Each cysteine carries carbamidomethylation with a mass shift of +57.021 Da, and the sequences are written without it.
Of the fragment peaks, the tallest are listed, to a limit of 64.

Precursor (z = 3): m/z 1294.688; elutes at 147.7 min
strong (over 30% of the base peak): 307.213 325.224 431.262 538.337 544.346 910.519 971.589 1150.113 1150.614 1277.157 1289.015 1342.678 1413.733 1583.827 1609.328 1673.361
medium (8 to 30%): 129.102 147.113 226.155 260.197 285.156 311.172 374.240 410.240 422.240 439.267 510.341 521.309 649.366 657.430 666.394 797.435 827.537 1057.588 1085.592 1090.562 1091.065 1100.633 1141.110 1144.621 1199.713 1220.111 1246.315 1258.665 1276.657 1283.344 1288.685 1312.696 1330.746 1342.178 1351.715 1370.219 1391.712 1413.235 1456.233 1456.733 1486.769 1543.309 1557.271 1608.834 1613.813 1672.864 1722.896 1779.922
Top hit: KPVNVQMLFSNPLDEPVRDCVLMVEGSGLLLGNLK (confidence 99%)
Molecular formula: C171H285N45O51S3
Monoisotopic mass: 3881.0253 Da
Matched intensity: 92%
Bond coverage: 25 of 34
Source protein: Protein-glutamine gamma-glutamyltransferase E (TGM3, Q08188)
Protein positions: 609-643
Measured neutral mass: 3881.042 Da
Stretches of unproven order: K1-P2, P12-D14, P16-D19, C20-V21, G26-S27, G28-L29
What each peak is: y1-H2O+ (129.102); y1+ (147.113); b2+ (226.155); y2+ (260.197); int. LGN (285.156); b3-H2O+ (307.213); int. PVN (311.172); b3+ (325.224); y3+ (374.240); int. PVNV (410.240); b4-NH3+ (422.240); y4+ (431.262); b4+ (439.267); a5+ (510.341); b5-NH3+ (521.309); b5+ (538.337); y5+ (544.346); b6-NH3+ (649.366); y6+ (657.430); b6+ (666.394); b7+ (797.435); y8+ (827.537); b8+ (910.519); y10+ (971.589); b9+ (1057.588); y20++ (1085.592); b19++ (1090.562); b19++ isotope (1091.065); y11+ (1100.633); y21-H2O++ (1141.110); b10+ (1144.621); y21++ (1150.113); y21++ isotope (1150.614); b21++ (1220.111); b11+ (1258.665); b22++ (1276.657); b22++ isotope (1277.157); precursor-H2O+++ (1288.685); precursor-NH3+++ (1289.015); y24++ (1312.696); y13+ (1330.746); b23++ (1342.178); b23++ isotope (1342.678); b24++ (1391.712); y26++ (1413.235); y26++ isotope (1413.733); b25++ (1456.233); b25++ isotope (1456.733); y27++ (1486.769); y28++ (1543.309); b14+ (1583.827); y29++ (1608.834); y29++ isotope (1609.328); y30++ (1672.864); y30++ isotope (1673.361)

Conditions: Sample origin: Homo sapiens. Sample details: material: stimulated saliva; extract: LysC and trypsin digest; method: nano-LC C18 reversed phase, Q Exactive HF, top12 DDA HCD. Proteolysis was carried out with trypsin. Tandem mass spectra were obtained by HCD.